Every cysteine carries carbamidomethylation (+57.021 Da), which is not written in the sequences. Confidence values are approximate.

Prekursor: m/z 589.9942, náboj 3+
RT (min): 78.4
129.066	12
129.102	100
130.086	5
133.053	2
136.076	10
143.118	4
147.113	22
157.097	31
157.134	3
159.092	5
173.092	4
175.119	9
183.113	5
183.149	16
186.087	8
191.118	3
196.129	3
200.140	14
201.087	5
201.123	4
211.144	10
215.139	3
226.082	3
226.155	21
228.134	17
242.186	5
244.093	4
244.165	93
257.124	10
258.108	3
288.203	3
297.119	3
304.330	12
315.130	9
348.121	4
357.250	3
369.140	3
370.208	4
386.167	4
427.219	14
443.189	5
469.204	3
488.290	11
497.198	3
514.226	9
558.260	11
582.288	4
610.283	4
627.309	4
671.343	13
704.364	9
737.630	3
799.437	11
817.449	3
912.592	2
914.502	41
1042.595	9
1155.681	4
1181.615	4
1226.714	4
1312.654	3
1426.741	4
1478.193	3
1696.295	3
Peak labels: 147.113 (y1); 244.165 (y2); 357.250 (y3); 488.290 (y4); 704.364 (y6); 817.449 (y7); 914.502 (y8); 1042.595 (y9); 1155.681 (y10); 1226.714 (y11); 157.097 (b2); 228.134 (b3); 130.086 (y1-NH3); 226.155 (y2-H2O); 799.437 (y7-H2O); 129.102 (a2); 200.140 (a3); 129.066 (int. GA); 173.092 (int. AE-CO); 183.149 (int. PI-CO); 186.087 (int. NA); 201.087 (int. AE); 211.144 (int. PI); 215.139 (int. IT); 226.082 (int. EN-H2O); 242.186 (int. LK); 244.093 (int. EN); 257.124 (int. NAA); 258.108 (int. GAE); 297.119 (int. AEN-H2O); 315.130 (int. AEN); 348.121 (int. TDM); 370.208 (int. NAAL); 386.167 (int. AENA); 427.219 (int. PITD); 558.260 (int. PITDM); 671.343 (int. PITDML)
Peptide candidates:
- VGAENAALKPITDMLPK (high)
Calculated monoisotopic mass: 1766.9601 Da | Cleavages seen: 12 of 16 | Residues the ladder does not order: V1-G2, E4-A6, T12-D13

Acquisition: Digest: trypsin. Instrument: Q Exactive.